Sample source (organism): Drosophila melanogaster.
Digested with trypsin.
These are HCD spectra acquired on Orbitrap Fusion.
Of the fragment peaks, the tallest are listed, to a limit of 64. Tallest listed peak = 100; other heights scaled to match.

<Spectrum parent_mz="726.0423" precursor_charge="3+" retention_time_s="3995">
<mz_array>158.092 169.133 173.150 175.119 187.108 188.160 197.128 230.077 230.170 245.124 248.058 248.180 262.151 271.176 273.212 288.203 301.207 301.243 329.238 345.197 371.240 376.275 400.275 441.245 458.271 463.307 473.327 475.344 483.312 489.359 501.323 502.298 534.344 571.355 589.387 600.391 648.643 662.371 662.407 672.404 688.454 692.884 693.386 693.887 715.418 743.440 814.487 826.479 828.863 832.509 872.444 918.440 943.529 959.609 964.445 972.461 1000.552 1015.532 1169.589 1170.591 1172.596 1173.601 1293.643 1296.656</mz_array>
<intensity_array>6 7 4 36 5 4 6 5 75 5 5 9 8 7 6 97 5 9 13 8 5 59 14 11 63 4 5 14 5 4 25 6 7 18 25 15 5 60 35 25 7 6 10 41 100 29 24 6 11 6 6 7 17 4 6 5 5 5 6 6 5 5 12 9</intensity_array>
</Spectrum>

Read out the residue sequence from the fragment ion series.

Neutral mass 2175.105 Da (precursor m/z 726.0423, 3+).

The y-ion series, read from the C-terminus, with a start of 19.018 (water plus a proton):
y1 175.119: +156.101 = R
y2 262.151: +87.032 = S
y4 458.271: +196.120 = tentatively P + V, order unknown
y5 571.355: +113.084 = L/I
y6 672.404: +101.049 = T
y7 743.440: +71.036 = A
From the end of the y ladder to the whole peptide (MH+): 1432.67 = residues not identified by this step

b ladder, read from the N-terminal end, beginning with a proton (1.007):
b1 329.238: +328.231 = V with the terminal +229.16
b2 400.275: +71.037 = A
b3 501.323: +101.048 = T
b4 600.391: +99.068 = V
b5 715.418: +115.027 = D
b6 814.487: +99.069 = V
b7 943.529: +129.042 = E
b8 1000.552: +57.023 = G
b10 1172.596: +172.044 = tentatively D + G, order unknown

Joining the ladders at b 1172.596 and y 743.440: 261.08 = tentatively M(+15.99) + N, order unknown

Sequence with mass gaps: (+229.16)-VATVDVEG[172.044 Da][261.08 Da]ATL[196.120 Da]SR. L = Leu or Ile.

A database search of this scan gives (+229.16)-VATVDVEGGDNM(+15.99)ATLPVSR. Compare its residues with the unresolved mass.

172.044 = GD (calculated 172.048)
261.08 = NM(+15.99) (calculated 261.078)
196.120 = PV (calculated 196.121)
The whole peptide comes to 2175.104 Da, against 2175.105 measured.

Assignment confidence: 99%
Fragment ions:
715.42 → b5
230.17 → cleaved tag
458.27 → y4
175.12 → y1
743.44 → y7
672.40 → y6
501.32 → b3
814.49 → b6
571.36 → y5
943.53 → b7
600.39 → b4
400.28 → b2
329.24 → b1
441.25 → y4-NH3
301.24 → a1
262.15 → y2
169.13 → int(PV-CO)
826.48 → y8-CH4SO
158.09 → y1-NH3
1170.59 → y12-CH4SO isotope
197.13 → int(PV)
1169.59 → y12-CH4SO
1000.55 → b8
1173.60 → b10 isotope
483.31 → b3-H2O
1172.60 → b10
473.33 → a3
187.11 → int(VS)
245.12 → y2-NH3
230.08 → int(DN)